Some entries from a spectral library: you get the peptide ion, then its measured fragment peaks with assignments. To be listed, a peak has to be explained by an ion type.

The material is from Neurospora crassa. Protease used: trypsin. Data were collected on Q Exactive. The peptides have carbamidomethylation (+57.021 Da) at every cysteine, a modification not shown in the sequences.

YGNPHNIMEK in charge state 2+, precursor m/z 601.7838
- 102.055	104 (imm. E)
- 104.053	50 (imm. M)
- 110.072	317 (imm. H)
- 129.102	653 (y1-H2O+)
- 130.087	339 (y1-NH3+)
- 136.076	1000 (imm. Y)
- 147.113	486 (y1+)
- 193.096	50 (a2+)
- 221.092	266 (b2+)
- 258.145	251 (y2-H2O+)
- 276.156	65 (y2+)
- 335.135	139 (b3+)
- 349.160	182 (int NPH)
- 359.174	192 (int NIM)
- 365.193	109 (int HNI)
- 386.193	228 (y6++)
- 407.194	59 (y3+)
- 426.208	36 (y7-NH3++)
- 434.723	204 (y7++)
- 462.245	141 (int PHNI)
- 520.282	43 (y4+)
- 593.286	124 (int PHNIM)
- 634.320	241 (y5+)
- 683.281	48 (b6+)
- 722.325	53 (int PHNIME)
- 771.378	119 (y6+)
- 868.432	264 (y7+)
Confidence: 99%

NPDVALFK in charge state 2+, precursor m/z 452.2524
- 120.081	1000 (imm. F)
- 129.102	989 (y1-H2O+)
- 130.086	502 (y1-NH3+)
- 147.113	675 (y1+)
- 184.109	58 (a2+)
- 195.074	114 (b2-NH3+)
- 212.102	110 (b2+)
- 276.171	93 (y2-H2O+)
- 277.156	52 (y2-NH3+)
- 284.198	65 (int VAL)
- 286.139	205 (int DVA)
- 294.181	544 (y2+)
- 312.155	80 (int PDV)
- 383.191	92 (int PDVA)
- 395.231	70 (y7++)
- 407.266	186 (y3+)
- 478.304	224 (y4+)
- 496.274	48 (int PDVAL)
- 577.369	122 (y5+)
- 692.401	160 (y6+)
Confidence: 99%

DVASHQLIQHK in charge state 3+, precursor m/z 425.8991
- 101.071	68 (imm. Q)
- 110.072	824 (imm. H)
- 129.102	733 (y1-H2O+)
- 130.086	177 (y1-NH3+)
- 147.113	193 (y1+)
- 187.108	1000 (a2+)
- 215.102	79 (b2+)
- 266.160	103 (y2-H2O+)
- 278.124	52 (int ASH-H2O)
- 284.172	131 (y2+)
- 296.133	74 (int ASH)
- 379.207	41 (int HQL)
- 394.220	34 (y3-H2O+)
- 395.204	53 (y3-NH3+)
- 412.231	48 (y3+)
- 424.197	66 (int ASHQ)
- 452.262	82 (y7++)
- 487.264	18 (y8-NH3++)
- 525.310	23 (y4+)
- 531.294	38 (y9++)
- 638.400	80 (y5+)
- 749.434	84 (y6-NH3+)
Confidence: 99%

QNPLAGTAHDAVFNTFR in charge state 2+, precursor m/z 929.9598
- 101.071	293 (a1+)
- 110.072	1000 (imm. H)
- 120.081	234 (imm. F)
- 175.119	480 (y1+)
- 183.149	544 (int PL-CO)
- 211.144	341 (int PL)
- 212.103	154 (int NP)
- 225.098	646 (b2-H2O+)
- 226.082	320 (b2-NH3+)
- 230.113	264 (int AGT)
- 242.149	64 (int LAG)
- 243.109	642 (b2+)
- 282.180	217 (int PLA)
- 322.186	71 (y2+)
- 323.135	626 (b3-NH3+)
- 324.132	86 (int AHD)
- 325.186	85 (int NPL)
- 339.202	193 (int PLAG)
- 340.162	322 (b3+)
- 423.236	70 (y3+)
- 425.251	68 (a4+)
- 435.233	83 (b4-H2O+)
- 436.217	470 (b4-NH3+)
- 453.246	76 (b4+)
- 506.273	58 (b5-H2O+)
- 507.257	209 (b5-NH3+)
- 537.273	88 (y4+)
- 553.769	153 (y9++)
- 668.324	82 (y12++)
- 684.347	339 (y5+)
- 703.839	229 (y13++)
- 760.381	71 (y14++)
- 783.416	164 (y6+)
- 800.404	89 (y15-NH3++)
- 808.910	372 (y15++)
- 854.452	739 (y7+)
- 920.957	135 (p-H2O++)
- 921.444	214 (p-NH3++)
- 952.463	60 (y8-NH3+)
- 969.478	583 (y8+)
- 1106.532	672 (y9+)
- 1177.574	391 (y10+)
- 1278.602	166 (y11+)
- 1318.605	68 (y12-NH3+)
- 1335.647	737 (y12+)
- 1406.679	539 (y13+)
- 1519.739	72 (y14+)
- 1616.795	159 (y15+)
Confidence: 99%